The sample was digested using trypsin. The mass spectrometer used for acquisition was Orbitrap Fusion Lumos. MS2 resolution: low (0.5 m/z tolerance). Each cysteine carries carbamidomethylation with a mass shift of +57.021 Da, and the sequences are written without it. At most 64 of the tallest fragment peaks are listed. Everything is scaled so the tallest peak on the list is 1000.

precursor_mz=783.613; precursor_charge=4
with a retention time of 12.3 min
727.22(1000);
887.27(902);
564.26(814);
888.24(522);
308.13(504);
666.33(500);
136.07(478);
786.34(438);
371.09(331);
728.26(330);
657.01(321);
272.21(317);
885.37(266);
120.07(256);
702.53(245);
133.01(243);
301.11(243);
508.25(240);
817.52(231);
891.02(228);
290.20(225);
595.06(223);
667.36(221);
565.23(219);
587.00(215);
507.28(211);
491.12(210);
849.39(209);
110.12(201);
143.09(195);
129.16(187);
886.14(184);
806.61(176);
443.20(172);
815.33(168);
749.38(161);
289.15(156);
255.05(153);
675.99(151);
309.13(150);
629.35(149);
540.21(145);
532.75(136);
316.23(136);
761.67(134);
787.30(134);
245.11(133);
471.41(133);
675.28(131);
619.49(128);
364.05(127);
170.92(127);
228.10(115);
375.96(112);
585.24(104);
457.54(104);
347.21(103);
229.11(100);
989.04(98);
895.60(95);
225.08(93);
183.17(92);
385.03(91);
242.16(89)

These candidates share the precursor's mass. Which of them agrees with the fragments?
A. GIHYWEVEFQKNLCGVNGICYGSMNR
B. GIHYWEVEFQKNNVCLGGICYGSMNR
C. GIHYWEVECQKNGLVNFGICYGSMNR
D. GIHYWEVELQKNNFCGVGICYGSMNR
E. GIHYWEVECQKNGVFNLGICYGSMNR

Pick D, GIHYWEVELQKNNFCGVGICYGSMNR. Matched b and y ions by option: 14 for A, 14 for B, 14 for C, 17 for D and 14 for E.

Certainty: 0.99
Explained peaks:
y6+ 727.22
y7+ 887.27
y5+ 564.26
y7+ isotope 888.24
b3+ 308.13
immonium Y 136.07
b6+ 786.34
y6+ isotope 728.26
b7+ 885.37
immonium F 120.07
y5+ isotope 565.23
y4+ 507.28
immonium H 110.12
a2+ 143.09
b13++ 806.61
b7++ or a4+ 443.20
b12++ or b19+++ 749.38
y2+ 289.15
b6+ isotope 787.30